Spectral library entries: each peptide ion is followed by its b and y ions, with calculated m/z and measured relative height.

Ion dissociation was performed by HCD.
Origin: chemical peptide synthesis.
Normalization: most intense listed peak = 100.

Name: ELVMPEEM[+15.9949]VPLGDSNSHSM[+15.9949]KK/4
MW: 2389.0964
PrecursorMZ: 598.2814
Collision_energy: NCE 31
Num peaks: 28
147.113 8 y1
243.134 16 b2
275.208 2 y2
342.202 14 b3
439.547 25 y12+++
467.724 5 y8++
473.243 6 b4
509.275 3 y4
525.238 2 y9++
553.748 19 y10++
570.296 2 b5
610.290 12 y11++
639.961 35 y17+++
646.334 3 y5
658.817 100 y12++
683.641 3 y18+++
699.338 3 b6
708.351 9 y13++
781.869 2 y14++
828.381 5 b7
846.390 4 y15++
847.409 2 y7
934.441 2 y8
959.438 3 y17++
975.416 8 b8
1074.485 2 b9
1106.490 5 y10
1316.626 2 y12

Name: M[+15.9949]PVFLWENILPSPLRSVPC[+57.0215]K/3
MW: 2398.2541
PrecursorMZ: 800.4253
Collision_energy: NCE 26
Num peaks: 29
147.113 8 y1
245.095 24 b2
252.136 2 y4++
344.164 44 b3
404.196 40 y3
478.771 7 y8++
491.232 21 b4
522.287 2 y9++
570.813 84 y10++
604.316 20 b5
627.355 31 y11++
683.897 6 y12++
740.919 22 y13++
790.396 12 b6
805.440 33 y14++
898.480 60 y15++
919.438 9 b7
955.022 43 y16++
956.535 18 y8
998.540 7 b17++
1028.556 74 y17++
1033.481 31 b8
1043.567 6 y9
1078.090 16 y18++
1126.617 12 y19++
1140.619 100 y10
1146.565 26 b9
1253.703 9 y11
1259.649 10 b10

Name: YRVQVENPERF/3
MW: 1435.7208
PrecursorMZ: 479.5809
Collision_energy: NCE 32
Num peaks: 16
166.086 7 y1
274.153 11 b4++
274.645 26 y4++
320.172 10 b2
322.187 10 y2
323.687 2 b5++
419.240 11 b3
451.230 13 y3
547.299 77 b4
548.283 100 y4
646.367 34 b5
662.326 50 y5
775.410 24 b6
791.368 16 y6
889.453 9 b7
890.437 6 y7

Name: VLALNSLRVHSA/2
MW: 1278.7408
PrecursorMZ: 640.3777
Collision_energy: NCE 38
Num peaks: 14
177.087 10 y2
213.160 9 b2
284.197 69 b3
314.146 21 y3
413.214 4 y4
442.241 3 y8++
498.783 9 y9++
569.315 10 y5
682.399 16 y6
769.432 46 y7
867.541 10 b8
883.474 100 y8
966.609 8 b9
996.559 64 y9

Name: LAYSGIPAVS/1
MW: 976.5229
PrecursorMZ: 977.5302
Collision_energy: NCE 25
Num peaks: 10
205.118 4 y2
348.192 2 b3
373.208 100 y4
435.224 2 b4
486.292 3 y5
492.245 29 b5
605.329 33 b6
702.382 2 b7
773.419 3 b8
872.488 6 b9